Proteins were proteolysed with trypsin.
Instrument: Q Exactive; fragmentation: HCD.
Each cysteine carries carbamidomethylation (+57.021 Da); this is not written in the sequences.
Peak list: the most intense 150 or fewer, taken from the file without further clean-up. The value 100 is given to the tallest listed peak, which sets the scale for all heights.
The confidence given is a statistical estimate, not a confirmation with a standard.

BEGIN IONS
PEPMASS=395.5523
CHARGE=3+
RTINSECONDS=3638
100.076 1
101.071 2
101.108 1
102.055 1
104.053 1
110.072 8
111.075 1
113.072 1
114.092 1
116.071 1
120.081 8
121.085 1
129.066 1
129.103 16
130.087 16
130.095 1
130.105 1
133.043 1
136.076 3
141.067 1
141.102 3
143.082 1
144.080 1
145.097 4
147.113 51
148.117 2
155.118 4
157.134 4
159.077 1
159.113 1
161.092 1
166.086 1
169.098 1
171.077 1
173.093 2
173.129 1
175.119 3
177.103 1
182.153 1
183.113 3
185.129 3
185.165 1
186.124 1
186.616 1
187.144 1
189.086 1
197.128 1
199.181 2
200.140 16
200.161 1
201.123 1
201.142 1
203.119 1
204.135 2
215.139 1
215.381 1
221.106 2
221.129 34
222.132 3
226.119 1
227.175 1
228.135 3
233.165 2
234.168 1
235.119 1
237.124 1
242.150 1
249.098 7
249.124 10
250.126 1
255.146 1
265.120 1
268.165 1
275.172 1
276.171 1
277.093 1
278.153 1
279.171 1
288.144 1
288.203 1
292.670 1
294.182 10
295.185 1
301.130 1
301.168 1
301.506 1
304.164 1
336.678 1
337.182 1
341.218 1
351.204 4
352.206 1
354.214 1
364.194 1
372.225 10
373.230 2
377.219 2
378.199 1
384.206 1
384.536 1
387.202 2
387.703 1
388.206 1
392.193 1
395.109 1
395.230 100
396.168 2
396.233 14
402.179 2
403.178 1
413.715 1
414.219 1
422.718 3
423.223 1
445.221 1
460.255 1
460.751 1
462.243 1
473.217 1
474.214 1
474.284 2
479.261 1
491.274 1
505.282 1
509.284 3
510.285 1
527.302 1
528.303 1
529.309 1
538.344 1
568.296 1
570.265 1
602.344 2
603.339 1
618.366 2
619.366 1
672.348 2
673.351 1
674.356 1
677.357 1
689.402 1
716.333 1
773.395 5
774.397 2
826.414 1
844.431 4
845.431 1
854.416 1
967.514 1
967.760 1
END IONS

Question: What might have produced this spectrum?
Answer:
  NIIATYHPAGK (0.99)

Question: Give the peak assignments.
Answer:
y1: 147.113
y2: 204.135
y3: 275.172
y4: 372.225
y4++: 186.616
y5: 509.284
y5++: 255.146
y6: 672.348
y6++: 336.678
y7: 773.395
y7++: 387.202
y8: 844.431
y8++: 422.718
y9++: 479.261
b2: 228.135
b3: 341.218
y1-H2O: 129.103
y1-NH3: 130.087
y2-H2O: 186.124
y4-H2O: 354.214
y7-H2O++: 378.199
y8-H2O: 826.414
y8-H2O++: 413.715
a2: 200.140
internal-AG-CO: 101.071
internal-AG: 129.066
internal-PA-CO: 141.102
internal-AT-CO: 145.097
internal-IA-CO: 157.134
internal-PA: 169.098
internal-AT: 173.093
internal-IA: 185.129
internal-II-CO: 199.181
internal-PAG: 226.119
internal-II: 227.175
internal-HP: 235.119
internal-TY-CO: 237.124
internal-TY: 265.120
internal-YH: 301.130
internal-TYH: 402.179
internal-ATYH: 473.217
immonium K: 101.108
immonium H: 110.072
immonium Y: 136.076
immonium H M+1: 111.075
y1-H2O M+1: 130.105
y1 M+1: 148.117
a2 M+1: 201.142
y6++ M+1: 337.182
y4 M+1: 373.230
y7++ M+1: 387.703
y7++ M+2: 388.206
internal-TYH M+1: 403.178
y8-H2O++ M+1: 414.219
y8++ M+1: 423.223
y5 M+1: 510.285
y6 M+1: 673.351
y6 M+2: 674.356
y7 M+1: 774.397
y8 M+1: 845.431